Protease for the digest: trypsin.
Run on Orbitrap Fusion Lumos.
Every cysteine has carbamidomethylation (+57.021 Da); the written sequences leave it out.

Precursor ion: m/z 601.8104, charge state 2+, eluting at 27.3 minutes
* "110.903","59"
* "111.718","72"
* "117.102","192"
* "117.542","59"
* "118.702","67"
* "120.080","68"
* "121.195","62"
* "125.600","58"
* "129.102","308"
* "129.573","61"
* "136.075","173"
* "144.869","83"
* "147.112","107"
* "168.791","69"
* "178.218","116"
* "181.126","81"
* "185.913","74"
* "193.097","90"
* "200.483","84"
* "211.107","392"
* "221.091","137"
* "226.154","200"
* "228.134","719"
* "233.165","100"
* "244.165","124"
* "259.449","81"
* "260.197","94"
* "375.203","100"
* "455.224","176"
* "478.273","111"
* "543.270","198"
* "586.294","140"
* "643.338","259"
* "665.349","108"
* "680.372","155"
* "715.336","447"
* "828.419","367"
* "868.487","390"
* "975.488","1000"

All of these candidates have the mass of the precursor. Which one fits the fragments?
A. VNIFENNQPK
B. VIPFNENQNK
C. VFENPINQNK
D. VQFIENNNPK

Final answer: D, VQFIENNNPK. Ion matches (b and y): 2 for A, 1 for B, 1 for C and 8 for D.

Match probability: 99%
Fragment annotation:
F immonium: 120.08
y1-H2O: 129.10
y1: 147.11
b2-NH3: 211.11
y2-H2O: 226.15
b2: 228.13
y2: 244.17
b3: 375.20
y4-NH3: 455.22
y9-H2O++: 543.27
y5: 586.29
y6: 715.34
y7: 828.42
y8: 975.49